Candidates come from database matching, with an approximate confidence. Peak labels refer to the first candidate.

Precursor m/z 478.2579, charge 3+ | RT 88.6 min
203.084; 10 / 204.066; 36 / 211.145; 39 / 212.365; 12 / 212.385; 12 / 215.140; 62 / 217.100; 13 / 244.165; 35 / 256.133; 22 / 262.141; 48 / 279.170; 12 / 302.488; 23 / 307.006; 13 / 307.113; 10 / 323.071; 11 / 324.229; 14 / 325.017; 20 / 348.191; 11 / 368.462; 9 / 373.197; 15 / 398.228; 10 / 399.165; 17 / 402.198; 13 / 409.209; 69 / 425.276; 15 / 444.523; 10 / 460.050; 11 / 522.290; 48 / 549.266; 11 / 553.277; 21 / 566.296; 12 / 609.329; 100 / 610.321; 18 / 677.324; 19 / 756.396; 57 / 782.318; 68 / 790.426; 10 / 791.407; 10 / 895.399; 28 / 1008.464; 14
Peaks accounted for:
ion	m/z
y6	782.318
b2	215.140
y2	244.165
y7	895.399
y9++	553.277
b4	425.276
IIP internal	324.229
Leading candidate: TIIPLISQC[Cysteinyl]TPK - 85%; alternatively something else - 15%
Modifications: cysteinylation on C9 | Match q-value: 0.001 | Taxon: Homo sapiens | Precursor neutral mass: 1431.752 Da

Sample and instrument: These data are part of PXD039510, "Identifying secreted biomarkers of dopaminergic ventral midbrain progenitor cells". Species sampled: Homo sapiens. Secreted proteins from human embryonic stem cell-derived caudal (dopaminergic) and rostral ventral midbrain progenitor cultures were compared by shotgun proteomics to find supernatant biomarkers for quality control of cell therapy products for Parkinson's disease. The two variants differ only by FGF8b addition at day 9 for the caudal condition; global supernatant and extracellular-vesicle enriched fractions were analysed. Experimental condition: method: label-free LC-MS/MS, Q Exactive HF-X. Cleaved with trypsin. Fragmentation = HCD.